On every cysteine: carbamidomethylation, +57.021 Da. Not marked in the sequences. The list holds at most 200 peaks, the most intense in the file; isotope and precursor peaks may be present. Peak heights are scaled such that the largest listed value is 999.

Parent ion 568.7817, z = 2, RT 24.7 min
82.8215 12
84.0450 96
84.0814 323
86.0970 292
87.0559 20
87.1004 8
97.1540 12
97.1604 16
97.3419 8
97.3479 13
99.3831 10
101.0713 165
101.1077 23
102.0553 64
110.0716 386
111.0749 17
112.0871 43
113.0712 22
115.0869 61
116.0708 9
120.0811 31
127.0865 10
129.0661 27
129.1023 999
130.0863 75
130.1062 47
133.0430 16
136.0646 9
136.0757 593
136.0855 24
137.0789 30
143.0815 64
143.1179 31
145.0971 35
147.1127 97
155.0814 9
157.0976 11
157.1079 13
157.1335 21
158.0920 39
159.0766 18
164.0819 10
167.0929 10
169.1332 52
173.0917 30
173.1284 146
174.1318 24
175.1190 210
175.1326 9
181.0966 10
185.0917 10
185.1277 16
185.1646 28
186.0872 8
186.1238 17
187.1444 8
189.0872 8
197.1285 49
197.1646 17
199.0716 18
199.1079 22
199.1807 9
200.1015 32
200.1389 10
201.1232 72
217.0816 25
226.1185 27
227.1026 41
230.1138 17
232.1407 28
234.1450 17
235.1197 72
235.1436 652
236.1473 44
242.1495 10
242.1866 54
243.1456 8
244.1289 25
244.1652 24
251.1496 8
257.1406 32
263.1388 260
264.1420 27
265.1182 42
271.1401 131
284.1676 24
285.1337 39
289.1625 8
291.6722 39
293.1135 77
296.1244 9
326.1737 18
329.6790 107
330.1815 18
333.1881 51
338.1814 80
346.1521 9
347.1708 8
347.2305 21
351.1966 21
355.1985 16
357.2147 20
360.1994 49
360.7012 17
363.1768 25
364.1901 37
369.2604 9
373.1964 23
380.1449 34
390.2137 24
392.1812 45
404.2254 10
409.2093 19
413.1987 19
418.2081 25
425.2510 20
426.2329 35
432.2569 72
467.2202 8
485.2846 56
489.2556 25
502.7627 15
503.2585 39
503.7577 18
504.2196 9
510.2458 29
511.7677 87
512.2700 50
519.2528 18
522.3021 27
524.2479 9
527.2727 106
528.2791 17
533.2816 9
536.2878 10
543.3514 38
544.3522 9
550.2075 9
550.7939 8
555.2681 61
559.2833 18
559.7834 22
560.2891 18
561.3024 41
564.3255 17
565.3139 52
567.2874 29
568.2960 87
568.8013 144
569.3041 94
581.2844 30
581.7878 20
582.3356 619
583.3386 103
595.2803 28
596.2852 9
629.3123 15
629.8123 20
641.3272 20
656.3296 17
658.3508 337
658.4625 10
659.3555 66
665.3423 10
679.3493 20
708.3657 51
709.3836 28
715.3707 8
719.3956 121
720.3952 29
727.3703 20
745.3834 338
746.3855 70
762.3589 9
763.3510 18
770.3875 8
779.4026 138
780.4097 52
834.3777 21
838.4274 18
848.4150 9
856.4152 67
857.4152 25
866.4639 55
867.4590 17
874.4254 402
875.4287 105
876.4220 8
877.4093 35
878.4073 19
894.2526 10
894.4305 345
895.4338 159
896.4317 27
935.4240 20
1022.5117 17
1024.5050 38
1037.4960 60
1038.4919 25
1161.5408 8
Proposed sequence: VYESPEVTGR (very strong)
Modified residues: none; Matched intensity: 34%; Backbone bonds with an ion: 9 of 9; Protein: Xylulose kinase (xylB, Q2RGW8); Position in protein: 208-217; Species: Moorella thermoacetica
Explained peaks:
84.0450	imm(E-18)
102.0553	imm(E)
112.0871	imm(R-17)
136.0757	imm(Y)
137.0789	imm(Y) isotope
157.1079	y1-18
158.0920	y1-17
175.1190	y1
232.1407	y2
235.1436	a2
236.1473	a2 isotope
263.1388	b2
264.1420	b2 isotope
326.1737	int. PEV
329.6790	y6^2
330.1815	y6^2 isotope
333.1881	y3
364.1901	a3
373.1964	y7^2
380.1449	int. YES
392.1812	b3
432.2569	y4
510.2458	y9-18^2
519.2528	y9^2
559.7834	parent-18^2
560.2891	parent-18^2 isotope
561.3024	y5
641.3272	y6-17
658.3508	y6
659.3555	y6 isotope
727.3703	y7-18
745.3834	y7
746.3855	y7 isotope
856.4152	y8-18
857.4152	y8-18 isotope
874.4254	y8
875.4287	y8 isotope
1037.4960	y9
1038.4919	y9 isotope

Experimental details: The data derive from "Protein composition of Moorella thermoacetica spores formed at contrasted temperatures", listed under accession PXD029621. Sample organism: Moorella thermoacetica ATCC 39073. Digest: trypsin. Instrument and fragmentation method: Exactive Plus, HCD.